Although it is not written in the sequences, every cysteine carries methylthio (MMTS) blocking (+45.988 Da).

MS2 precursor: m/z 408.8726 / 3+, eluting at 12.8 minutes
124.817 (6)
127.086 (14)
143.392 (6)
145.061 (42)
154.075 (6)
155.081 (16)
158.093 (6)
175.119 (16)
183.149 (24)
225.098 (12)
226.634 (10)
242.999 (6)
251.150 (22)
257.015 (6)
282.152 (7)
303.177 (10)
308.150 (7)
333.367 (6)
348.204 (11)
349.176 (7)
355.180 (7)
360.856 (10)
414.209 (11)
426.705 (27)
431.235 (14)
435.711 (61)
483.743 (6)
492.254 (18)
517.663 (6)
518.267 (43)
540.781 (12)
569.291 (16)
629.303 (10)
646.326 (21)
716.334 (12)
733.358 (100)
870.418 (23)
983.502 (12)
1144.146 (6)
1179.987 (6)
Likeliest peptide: SGPLHSQSQQR (0.99)
Modifications: none; Precursor mass error: -3.9 ppm; Intensity explained: 82%; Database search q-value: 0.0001; Protein match: VASt domain-containing protein (AXG93_223s1190, A0A176W6D9); Residues: 121-131; Residues whose order the peaks leave open: none
Explained peaks: 733.36 = y6, 435.71 = y7²⁺, 518.27 = y4, 145.06 = b2, 426.71 = y7-H2O²⁺, 870.42 = y7, 251.15 = internal-LH, 646.33 = y5, 492.25 = b5, 175.12 = y1, 569.29 = y10²⁺, 155.08 = internal-GP, 127.09 = internal-GP-CO, 431.24 = y3, 716.33 = y6-NH3, 225.10 = internal-HS, 540.78 = y9²⁺, 983.50 = y8, 348.20 = internal-PLH, 414.21 = y3-NH3, 629.30 = y5-NH3, 360.86 = y9³⁺, 303.18 = y2, 483.74 = y8-NH3²⁺, 158.09 = y1-NH3

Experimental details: The sample comes from Marchantia polymorpha. The protein sample was treated with trypsin for digestion. Peptides were fragmented with HCD and the spectra were recorded on Orbitrap Exploris 480.